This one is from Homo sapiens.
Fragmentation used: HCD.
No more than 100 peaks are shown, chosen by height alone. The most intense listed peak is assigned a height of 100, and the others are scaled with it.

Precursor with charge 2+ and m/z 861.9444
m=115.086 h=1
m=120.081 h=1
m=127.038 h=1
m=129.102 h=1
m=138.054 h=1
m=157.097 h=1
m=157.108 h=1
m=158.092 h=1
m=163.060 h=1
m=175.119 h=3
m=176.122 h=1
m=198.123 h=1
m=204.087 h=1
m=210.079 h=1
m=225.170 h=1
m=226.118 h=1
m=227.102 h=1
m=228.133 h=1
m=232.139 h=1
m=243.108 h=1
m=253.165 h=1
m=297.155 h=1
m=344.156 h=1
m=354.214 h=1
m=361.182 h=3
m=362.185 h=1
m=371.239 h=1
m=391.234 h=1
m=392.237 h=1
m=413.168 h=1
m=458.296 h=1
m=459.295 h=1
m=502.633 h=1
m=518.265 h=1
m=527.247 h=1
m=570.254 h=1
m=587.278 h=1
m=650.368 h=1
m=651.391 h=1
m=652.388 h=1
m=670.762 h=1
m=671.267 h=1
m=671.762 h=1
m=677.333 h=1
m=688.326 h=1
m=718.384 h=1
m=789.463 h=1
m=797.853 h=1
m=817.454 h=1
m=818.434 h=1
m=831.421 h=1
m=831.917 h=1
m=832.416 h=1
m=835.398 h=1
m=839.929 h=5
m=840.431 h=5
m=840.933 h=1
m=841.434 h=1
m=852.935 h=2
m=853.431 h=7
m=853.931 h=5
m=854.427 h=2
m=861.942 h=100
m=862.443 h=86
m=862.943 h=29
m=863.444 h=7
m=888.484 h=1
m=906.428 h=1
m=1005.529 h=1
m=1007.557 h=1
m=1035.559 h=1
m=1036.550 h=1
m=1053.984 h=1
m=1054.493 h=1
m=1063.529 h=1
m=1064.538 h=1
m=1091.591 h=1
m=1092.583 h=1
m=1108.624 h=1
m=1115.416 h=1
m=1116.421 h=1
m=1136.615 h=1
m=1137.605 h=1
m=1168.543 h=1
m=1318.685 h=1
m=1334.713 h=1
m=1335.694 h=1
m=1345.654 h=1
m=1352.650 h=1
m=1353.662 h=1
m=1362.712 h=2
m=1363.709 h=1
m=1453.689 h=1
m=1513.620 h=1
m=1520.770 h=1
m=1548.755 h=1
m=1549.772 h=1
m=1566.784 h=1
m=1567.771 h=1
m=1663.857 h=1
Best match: RITPSYVAFTPEGER 99%
Elemental formula: C77H119N21O24
Intensity explained: 89%
Taxon: Homo sapiens
Order not shown by the fragments: P4-S5, P11-E12, G13-E14
Matched peaks: 175.119: y1 +R; 361.182: y3 +GE; 587.278: y5 +PE; 688.326: y6 +T; 835.398: y7 +F; 906.428: y8 +A; 1168.543: y10 +YV; 1352.650: y12 +PS; 1453.689: y13 +T; 1566.784: y14 +I; 371.239: b3 +RIT; 718.384: b6 +PSY; 817.454: b7 +V; 888.484: b8 +A; 1035.559: b9 +F; 1136.615: b10 +T; 1362.712: b12 +PE; 1548.755: b14 +GE; 157.108: y1-H2O; 158.092: y1-NH3; 344.156: y3-NH3; 570.254: y5-NH3; 253.165: b2-NH3; 354.214: b3-NH3; 1345.654: b12-NH3; 789.463: a7; 1334.713: a12; 1520.770: a14; 852.935: precursor-H2O^2; 853.431: precursor-NH3^2; 861.942: precursor^2; 227.102: internal-PE; 413.168: internal-PEGE; 120.081: imm. F; 176.122: y1 isotope; 362.185: y3 isotope; 853.931: precursor-NH3^2 isotope; 854.427: precursor-NH3^2 2nd isotope; 862.443: precursor^2 isotope; 862.943: precursor^2 2nd isotope; 863.444: precursor^2 3rd isotope; 1353.662: y12 isotope; 1363.709: b12 isotope